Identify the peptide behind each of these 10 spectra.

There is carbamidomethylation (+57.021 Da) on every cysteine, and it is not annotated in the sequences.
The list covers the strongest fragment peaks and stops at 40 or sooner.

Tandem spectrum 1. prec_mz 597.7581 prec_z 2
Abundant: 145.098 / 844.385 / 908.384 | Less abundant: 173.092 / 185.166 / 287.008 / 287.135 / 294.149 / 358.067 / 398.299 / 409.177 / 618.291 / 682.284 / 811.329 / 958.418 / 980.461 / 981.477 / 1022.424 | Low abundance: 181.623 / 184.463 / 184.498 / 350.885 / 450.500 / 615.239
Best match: TANPESWDM[+15.9949]K 0.99
Formula: C50H75N13O19S
Protein's organism: Trichoplusia ni
Marked peaks:
- 294.15: y2
- 409.18: y3
- 682.28: y5
- 811.33: y6
- 908.38: y7
- 1022.42: y8
- 173.09: b2
- 287.14: b3
- 618.29: y5-CH4SO
- 844.39: y7-CH4SO
- 145.10: a2
- 615.24: internal PESWD

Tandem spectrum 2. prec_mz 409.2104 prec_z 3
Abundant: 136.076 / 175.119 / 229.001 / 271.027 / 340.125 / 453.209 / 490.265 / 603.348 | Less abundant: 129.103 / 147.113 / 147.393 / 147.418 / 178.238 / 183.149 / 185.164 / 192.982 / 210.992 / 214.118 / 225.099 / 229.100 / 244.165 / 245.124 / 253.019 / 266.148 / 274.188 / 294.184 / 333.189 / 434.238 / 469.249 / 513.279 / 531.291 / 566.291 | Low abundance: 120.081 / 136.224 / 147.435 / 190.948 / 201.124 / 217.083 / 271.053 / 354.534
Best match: SHDILEPTASR 0.99
Formula: C51H84N16O19
Protein's organism: Trichoplusia ni
Marked peaks:
- 175.12: y1
- 333.19: y3
- 434.24: y4
- 531.29: y5
- 266.15: y5^2
- 225.10: b2
- 340.13: b3
- 453.21: b4
- 566.29: b5
- 245.12: y2-NH3
- 513.28: y5-H2O

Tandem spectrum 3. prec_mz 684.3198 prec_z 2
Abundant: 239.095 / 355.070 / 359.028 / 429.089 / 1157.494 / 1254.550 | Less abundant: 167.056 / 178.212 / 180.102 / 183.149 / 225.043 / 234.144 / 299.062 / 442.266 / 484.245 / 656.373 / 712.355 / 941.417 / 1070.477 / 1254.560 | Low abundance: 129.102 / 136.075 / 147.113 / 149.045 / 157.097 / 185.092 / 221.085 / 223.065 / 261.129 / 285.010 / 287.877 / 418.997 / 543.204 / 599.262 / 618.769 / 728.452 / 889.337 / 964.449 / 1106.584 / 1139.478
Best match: LPSENDLDSYSK 0.99
Formula: C58H90N14O24
Protein's organism: Trichoplusia ni
Marked peaks:
- 147.11: y1
- 234.14: y2
- 484.25: y4
- 599.26: y5
- 712.36: y6
- 941.42: y8
- 1070.48: y9
- 1157.49: y10
- 1254.55: y11
- 129.10: y1-H2O
- 1139.48: y10-H2O
- 618.77: y11-H2O^2
- 183.15: a2
- 543.20: internal PSEND
- 136.08: immonium Y

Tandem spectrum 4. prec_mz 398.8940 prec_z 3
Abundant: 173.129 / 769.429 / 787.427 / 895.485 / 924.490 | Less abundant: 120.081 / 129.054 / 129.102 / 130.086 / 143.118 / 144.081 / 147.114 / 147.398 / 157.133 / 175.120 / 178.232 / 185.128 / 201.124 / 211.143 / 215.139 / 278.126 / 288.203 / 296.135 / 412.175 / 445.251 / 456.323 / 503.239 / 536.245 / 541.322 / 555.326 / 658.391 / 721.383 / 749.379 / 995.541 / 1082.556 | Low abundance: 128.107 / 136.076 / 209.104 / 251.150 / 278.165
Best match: TVVGMNHPIVK 0.90
Formula: C53H91N15O14S
Marked peaks:
- 147.11: y1
- 456.32: y4
- 895.49: y8
- 201.12: b2
- 129.10: y1-H2O
- 130.09: y1-NH3
- 173.13: a2

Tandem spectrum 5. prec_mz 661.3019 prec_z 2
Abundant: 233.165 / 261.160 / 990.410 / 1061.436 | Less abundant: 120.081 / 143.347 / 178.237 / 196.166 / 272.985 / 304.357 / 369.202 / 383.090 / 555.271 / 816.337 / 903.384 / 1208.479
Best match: LFASSTCGEHGR 0.99
Formula: C54H84N18O19S
Protein's organism: Trichoplusia ni
Marked peaks:
- 369.20: y3
- 555.27: y5
- 816.34: y7
- 903.38: y8
- 990.41: y9
- 1061.44: y10
- 261.16: b2
- 233.17: a2
- 120.08: immonium F

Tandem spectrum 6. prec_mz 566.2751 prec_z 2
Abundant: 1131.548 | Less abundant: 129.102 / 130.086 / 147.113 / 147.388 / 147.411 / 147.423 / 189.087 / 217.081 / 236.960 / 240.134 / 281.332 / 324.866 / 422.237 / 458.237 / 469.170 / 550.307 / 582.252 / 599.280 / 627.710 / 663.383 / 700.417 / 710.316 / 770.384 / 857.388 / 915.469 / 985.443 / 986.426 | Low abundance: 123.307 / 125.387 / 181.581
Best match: SEDHLQFQK 0.99
Formula: C49H74N14O17
Protein's organism: Spodoptera frugiperda
Marked peaks:
- 147.11: y1
- 422.24: y3
- 550.31: y4
- 663.38: y5
- 915.47: y7
- 458.24: y7^2
- 217.08: b2
- 469.17: b4
- 582.25: b5
- 710.32: b6
- 857.39: b7
- 985.44: b8
- 129.10: y1-H2O
- 130.09: y1-NH3
- 189.09: a2
- 1131.55: precursor

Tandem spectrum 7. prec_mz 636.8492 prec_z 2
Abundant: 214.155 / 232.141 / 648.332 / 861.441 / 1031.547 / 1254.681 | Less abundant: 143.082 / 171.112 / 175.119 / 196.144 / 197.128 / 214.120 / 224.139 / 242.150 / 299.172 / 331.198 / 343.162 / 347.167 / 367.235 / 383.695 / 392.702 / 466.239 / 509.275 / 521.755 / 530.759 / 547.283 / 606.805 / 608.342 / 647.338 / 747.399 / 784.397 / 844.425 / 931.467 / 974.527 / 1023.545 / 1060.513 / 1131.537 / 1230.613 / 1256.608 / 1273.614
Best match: QIGLNVTSIDGR 0.99
Formula: C53H93N17O19
Protein's organism: Trichoplusia ni
Marked peaks:
- 175.12: y1
- 232.14: y2
- 347.17: y3
- 547.28: y5
- 648.33: y6
- 747.40: y7
- 861.44: y8
- 974.53: y9
- 1031.55: y10
- 242.15: b2
- 299.17: b3
- 224.14: b2-H2O
- 509.28: b5-NH3
- 608.34: b6-NH3
- 1023.55: b10-H2O
- 214.16: a2
- 171.11: internal IG
- 214.12: internal NV

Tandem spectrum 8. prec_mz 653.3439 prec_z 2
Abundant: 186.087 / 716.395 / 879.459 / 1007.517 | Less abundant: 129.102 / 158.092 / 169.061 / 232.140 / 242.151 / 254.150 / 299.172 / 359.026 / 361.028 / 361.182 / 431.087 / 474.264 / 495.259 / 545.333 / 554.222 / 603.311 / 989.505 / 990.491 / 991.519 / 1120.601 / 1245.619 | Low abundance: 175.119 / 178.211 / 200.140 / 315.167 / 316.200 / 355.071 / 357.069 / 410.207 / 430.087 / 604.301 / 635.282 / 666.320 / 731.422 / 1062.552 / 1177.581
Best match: ANIQYIELEGR 0.99
Formula: C57H92N16O19
Protein's organism: Trichoplusia ni
Marked peaks:
- 175.12: y1
- 232.14: y2
- 361.18: y3
- 474.26: y4
- 603.31: y5
- 716.40: y6
- 879.46: y7
- 1007.52: y8
- 1120.60: y9
- 186.09: b2
- 299.17: b3
- 989.51: y8-H2O
- 990.49: y8-NH3
- 495.26: y8-H2O^2
- 169.06: b2-NH3
- 410.21: b4-NH3
- 158.09: a2
- 242.15: internal IQ

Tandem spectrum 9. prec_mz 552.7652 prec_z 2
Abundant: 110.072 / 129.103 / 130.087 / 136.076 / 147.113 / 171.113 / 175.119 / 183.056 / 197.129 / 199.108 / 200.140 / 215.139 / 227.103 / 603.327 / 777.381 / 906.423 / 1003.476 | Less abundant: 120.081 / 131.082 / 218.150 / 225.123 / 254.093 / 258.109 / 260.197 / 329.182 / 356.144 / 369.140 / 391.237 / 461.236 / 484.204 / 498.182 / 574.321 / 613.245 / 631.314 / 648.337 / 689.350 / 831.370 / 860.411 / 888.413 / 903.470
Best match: TPEEQEMLK 0.99
Formula: C46H77N11O18S
Marked peaks:
- 147.11: y1
- 260.20: y2
- 391.24: y3
- 648.34: y5
- 777.38: y6
- 906.42: y7
- 1003.48: y8
- 199.11: b2
- 129.10: y1-H2O
- 130.09: y1-NH3
- 631.31: y5-NH3
- 888.41: y7-H2O
- 171.11: a2
- 227.10: internal PE
- 258.11: internal EQ
- 356.14: internal PEE
- 484.20: internal PEEQ
- 613.25: internal PEEQE

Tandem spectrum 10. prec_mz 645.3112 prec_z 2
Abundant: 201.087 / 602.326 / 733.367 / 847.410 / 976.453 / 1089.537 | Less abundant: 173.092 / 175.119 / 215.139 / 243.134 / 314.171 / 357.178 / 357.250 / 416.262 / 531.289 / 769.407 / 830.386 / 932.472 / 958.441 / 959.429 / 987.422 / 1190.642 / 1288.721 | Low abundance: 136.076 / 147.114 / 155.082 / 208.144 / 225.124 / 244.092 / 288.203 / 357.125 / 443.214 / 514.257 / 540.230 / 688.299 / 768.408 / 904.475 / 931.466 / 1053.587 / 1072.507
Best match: AELENMADQLR 0.99
Formula: C52H88N16O20S
Marked peaks:
- 175.12: y1
- 288.20: y2
- 416.26: y3
- 531.29: y4
- 602.33: y5
- 733.37: y6
- 847.41: y7
- 976.45: y8
- 1089.54: y9
- 201.09: b2
- 314.17: b3
- 443.21: b4
- 688.30: b6
- 514.26: y4-NH3
- 830.39: y7-NH3
- 958.44: y8-H2O
- 959.43: y8-NH3
- 1072.51: y9-NH3
- 540.23: b5-NH3
- 173.09: a2
- 215.14: internal EL-CO
- 225.12: internal EL-H2O
- 243.13: internal EL
- 244.09: internal EN
- 357.18: internal LEN

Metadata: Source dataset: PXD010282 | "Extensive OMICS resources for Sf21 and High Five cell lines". Species in the dataset: Spodoptera frugiperda and Trichoplusia ni. Proteolytic enzyme: trypsin. Fragments with a clear isotope pattern were recalculated as singly charged ions.